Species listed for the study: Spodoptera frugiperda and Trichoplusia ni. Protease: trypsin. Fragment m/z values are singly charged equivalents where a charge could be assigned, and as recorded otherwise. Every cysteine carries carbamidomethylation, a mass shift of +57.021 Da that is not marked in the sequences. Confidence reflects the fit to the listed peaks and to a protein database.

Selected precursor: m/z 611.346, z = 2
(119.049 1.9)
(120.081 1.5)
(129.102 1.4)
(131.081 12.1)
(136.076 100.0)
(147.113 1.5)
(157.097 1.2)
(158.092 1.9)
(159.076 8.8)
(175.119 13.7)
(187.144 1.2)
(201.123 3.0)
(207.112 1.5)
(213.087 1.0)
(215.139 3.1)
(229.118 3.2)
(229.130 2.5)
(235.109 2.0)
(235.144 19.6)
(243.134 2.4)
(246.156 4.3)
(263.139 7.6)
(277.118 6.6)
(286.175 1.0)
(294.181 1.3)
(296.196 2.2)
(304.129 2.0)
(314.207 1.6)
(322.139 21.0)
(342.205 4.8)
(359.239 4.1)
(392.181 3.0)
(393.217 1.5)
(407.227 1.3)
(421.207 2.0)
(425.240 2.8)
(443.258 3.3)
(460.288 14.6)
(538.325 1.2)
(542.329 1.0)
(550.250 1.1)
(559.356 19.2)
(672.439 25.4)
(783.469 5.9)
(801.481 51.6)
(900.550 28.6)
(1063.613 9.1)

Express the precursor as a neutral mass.
Mass (neutral) 1220.677 Da, computed as (m/z − 1.00728) × 2.

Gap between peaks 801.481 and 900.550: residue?
Observed 99.069, residue mass 99.068, matched to valine (V).

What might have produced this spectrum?
SAYVELVTLAR (near certain, 99%)

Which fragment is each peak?
a2: 131.081
imm Y: 136.076
y1-NH3: 158.092
b2: 159.076
y1: 175.119
int TL-CO: 187.144
int VT: 201.123
int AY-CO: 207.112
int TL: 215.139
int VE: 229.118
y2-NH3: 229.130
int AY: 235.109
int YV-CO: 235.144
int EL: 243.134
y2: 246.156
int YV: 263.139
int TLA: 286.175
int LVT-H2O: 296.196
b3-H2O: 304.129
int LVT: 314.207
b3: 322.139
y3: 359.239
int YVE: 392.181
b4: 421.207
y4-NH3: 443.258
y4: 460.288
y5-NH3: 542.329
b5: 550.250
y5: 559.356
y6: 672.439
y7-H2O: 783.469
y7: 801.481
y8: 900.550
y9: 1063.613